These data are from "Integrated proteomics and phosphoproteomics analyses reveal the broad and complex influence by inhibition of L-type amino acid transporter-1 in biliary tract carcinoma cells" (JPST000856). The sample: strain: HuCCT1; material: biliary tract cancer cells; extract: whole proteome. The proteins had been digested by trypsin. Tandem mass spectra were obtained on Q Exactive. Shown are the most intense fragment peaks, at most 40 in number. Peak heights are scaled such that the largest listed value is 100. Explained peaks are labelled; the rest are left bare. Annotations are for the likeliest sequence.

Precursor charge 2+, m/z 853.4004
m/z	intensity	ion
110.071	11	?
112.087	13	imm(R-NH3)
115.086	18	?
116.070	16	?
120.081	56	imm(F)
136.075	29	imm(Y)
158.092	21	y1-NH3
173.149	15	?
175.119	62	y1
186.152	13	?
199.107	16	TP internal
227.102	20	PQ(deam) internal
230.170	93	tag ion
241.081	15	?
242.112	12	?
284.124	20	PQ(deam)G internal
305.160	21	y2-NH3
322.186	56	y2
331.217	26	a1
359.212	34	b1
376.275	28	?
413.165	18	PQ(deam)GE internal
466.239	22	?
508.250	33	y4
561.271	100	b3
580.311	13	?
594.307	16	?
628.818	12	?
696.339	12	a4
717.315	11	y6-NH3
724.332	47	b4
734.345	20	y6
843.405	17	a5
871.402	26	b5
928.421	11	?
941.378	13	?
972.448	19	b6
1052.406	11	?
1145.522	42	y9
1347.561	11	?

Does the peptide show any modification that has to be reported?
Yes, the peptide carries a TMT 6/10/11-plex tag on the N-terminus and deamidation on Q8.

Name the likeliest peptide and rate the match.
{"(tmt)-ESDYFTPQ(deam)GEFR": 0.95}

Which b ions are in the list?
b1, b3, b4, b5 and b6.